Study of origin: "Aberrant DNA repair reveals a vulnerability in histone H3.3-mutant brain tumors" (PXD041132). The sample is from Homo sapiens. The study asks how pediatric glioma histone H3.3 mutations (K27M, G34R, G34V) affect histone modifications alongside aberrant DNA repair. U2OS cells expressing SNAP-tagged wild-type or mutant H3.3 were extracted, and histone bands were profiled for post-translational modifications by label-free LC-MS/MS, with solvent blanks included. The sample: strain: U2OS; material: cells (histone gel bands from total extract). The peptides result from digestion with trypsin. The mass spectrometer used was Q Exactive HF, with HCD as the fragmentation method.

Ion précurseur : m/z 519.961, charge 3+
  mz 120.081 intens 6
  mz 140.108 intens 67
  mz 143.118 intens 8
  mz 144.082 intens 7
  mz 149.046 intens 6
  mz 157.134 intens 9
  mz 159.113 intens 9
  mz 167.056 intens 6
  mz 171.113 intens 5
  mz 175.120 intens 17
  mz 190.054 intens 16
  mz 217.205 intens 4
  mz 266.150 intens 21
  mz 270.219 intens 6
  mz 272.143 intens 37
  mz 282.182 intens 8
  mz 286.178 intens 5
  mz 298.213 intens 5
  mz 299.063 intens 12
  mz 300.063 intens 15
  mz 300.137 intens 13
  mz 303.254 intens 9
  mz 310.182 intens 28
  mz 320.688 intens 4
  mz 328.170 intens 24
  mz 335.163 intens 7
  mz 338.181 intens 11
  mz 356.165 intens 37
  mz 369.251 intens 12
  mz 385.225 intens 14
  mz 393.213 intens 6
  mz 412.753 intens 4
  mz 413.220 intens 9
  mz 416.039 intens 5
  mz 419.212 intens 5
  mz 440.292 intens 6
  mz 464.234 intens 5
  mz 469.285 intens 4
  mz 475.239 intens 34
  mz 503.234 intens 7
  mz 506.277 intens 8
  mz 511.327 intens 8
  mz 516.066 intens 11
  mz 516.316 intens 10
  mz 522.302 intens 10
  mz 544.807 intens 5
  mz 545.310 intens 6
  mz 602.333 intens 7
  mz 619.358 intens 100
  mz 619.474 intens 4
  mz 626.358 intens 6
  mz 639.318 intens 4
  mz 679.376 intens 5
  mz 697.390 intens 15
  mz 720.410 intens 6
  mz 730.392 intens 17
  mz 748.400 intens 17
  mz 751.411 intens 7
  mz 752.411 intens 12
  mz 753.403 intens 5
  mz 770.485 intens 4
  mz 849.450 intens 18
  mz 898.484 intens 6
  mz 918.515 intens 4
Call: K[+56.0262]LAAAEGLEPK[+56.0262]YR
Match probability: 75%
Other candidates: [+56.0262]-KLAAAEGLEPK[+56.0262]YR, probability 15%
Localization is not certain.
Neutral mass: 1556.861 Da
Peak annotations, assuming the first:
  mz 120.081 intens 6 <unassigned>
  mz 140.108 intens 67 <unassigned>
  mz 143.118 intens 8 <unassigned>
  mz 144.082 intens 7 <unassigned>
  mz 149.046 intens 6 <unassigned>
  mz 157.134 intens 9 <a(1)>
  mz 159.113 intens 9 <unassigned>
  mz 167.056 intens 6 <unassigned>
  mz 171.113 intens 5 <unassigned>
  mz 175.120 intens 17 <y(1)>
  mz 190.054 intens 16 <unassigned>
  mz 217.205 intens 4 <unassigned>
  mz 266.150 intens 21 <unassigned>
  mz 270.219 intens 6 <a(2)>
  mz 272.143 intens 37 <unassigned>
  mz 282.182 intens 8 <unassigned>
  mz 286.178 intens 5 <unassigned>
  mz 298.213 intens 5 <b(2)>
  mz 299.063 intens 12 <unassigned>
  mz 300.063 intens 15 <unassigned>
  mz 300.137 intens 13 <unassigned>
  mz 303.254 intens 9 <unassigned>
  mz 310.182 intens 28 <y(4)^2>
  mz 320.688 intens 4 <b(6)^2>
  mz 328.170 intens 24 <unassigned>
  mz 335.163 intens 7 <unassigned>
  mz 338.181 intens 11 <y(2)>
  mz 356.165 intens 37 <unassigned>
  mz 369.251 intens 12 <b(3)>
  mz 385.225 intens 14 <unassigned>
  mz 393.213 intens 6 <unassigned>
  mz 412.753 intens 4 <unassigned>
  mz 413.220 intens 9 <unassigned>
  mz 416.039 intens 5 <unassigned>
  mz 419.212 intens 5 <unassigned>
  mz 440.292 intens 6 <b(4)>
  mz 464.234 intens 5 <unassigned>
  mz 469.285 intens 4 <unassigned>
  mz 475.239 intens 34 <unassigned>
  mz 503.234 intens 7 <unassigned>
  mz 506.277 intens 8 <unassigned>
  mz 511.327 intens 8 <b(5)>
  mz 516.066 intens 11 <unassigned>
  mz 516.316 intens 10 <unassigned>
  mz 522.302 intens 10 <y(3)>
  mz 544.807 intens 5 <unassigned>
  mz 545.310 intens 6 <unassigned>
  mz 602.333 intens 7 <y(4)-NH3>
  mz 619.358 intens 100 <y(4)>
  mz 619.474 intens 4 <unassigned>
  mz 626.358 intens 6 <unassigned>
  mz 639.318 intens 4 <unassigned>
  mz 679.376 intens 5 <b(7)-H2O>
  mz 697.390 intens 15 <b(7)>
  mz 720.410 intens 6 <unassigned>
  mz 730.392 intens 17 <y(5)-H2O>
  mz 748.400 intens 17 <y(5)>
  mz 751.411 intens 7 <unassigned>
  mz 752.411 intens 12 <unassigned>
  mz 753.403 intens 5 <unassigned>
  mz 770.485 intens 4 <unassigned>
  mz 849.450 intens 18 <unassigned>
  mz 898.484 intens 6 <unassigned>
  mz 918.515 intens 4 <y(7)>